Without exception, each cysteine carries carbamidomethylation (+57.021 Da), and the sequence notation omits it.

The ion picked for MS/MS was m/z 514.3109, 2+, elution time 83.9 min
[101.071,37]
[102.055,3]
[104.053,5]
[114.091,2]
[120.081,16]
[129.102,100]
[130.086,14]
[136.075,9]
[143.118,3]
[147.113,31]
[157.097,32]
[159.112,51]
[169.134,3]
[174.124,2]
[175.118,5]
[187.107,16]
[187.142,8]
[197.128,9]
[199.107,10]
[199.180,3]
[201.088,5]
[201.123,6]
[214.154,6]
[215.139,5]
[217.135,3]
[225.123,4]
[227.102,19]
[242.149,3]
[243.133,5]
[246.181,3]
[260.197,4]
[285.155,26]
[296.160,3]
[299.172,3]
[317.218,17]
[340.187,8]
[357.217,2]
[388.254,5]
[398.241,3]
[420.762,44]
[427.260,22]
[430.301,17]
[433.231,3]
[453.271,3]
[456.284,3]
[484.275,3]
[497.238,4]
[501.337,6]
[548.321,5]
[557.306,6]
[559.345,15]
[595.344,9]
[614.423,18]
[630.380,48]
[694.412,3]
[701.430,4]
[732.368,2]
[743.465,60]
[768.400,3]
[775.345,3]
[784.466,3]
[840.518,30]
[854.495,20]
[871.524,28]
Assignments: 129.102 -> a2, 743.465 -> y7, 630.380 -> y6, 101.071 -> immonium Q, 157.097 -> b2, 147.113 -> y1, 871.524 -> y8, 285.155 -> b3, 427.260 -> y8-H2O++, 854.495 -> y8-NH3, 430.301 -> y4, 317.218 -> y3, 559.345 -> y5, 130.086 -> y1-NH3, 214.154 -> QL-CO internal, 243.133 -> EL internal, 215.139 -> EL-CO internal, 201.088 -> AE internal, 260.197 -> y2, 225.123 -> EL-H2O internal, 102.055 -> immonium E, 242.149 -> QL internal, 398.241 -> b4
Assignment: GVQLAELGLK 0.99
Error: -0.1 ppm; Neutral mass: 1026.607 Da

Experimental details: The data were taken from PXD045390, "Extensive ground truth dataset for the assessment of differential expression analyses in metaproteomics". The peptides result from digestion with trypsin. Acquisition: HCD on Orbitrap Exploris 480.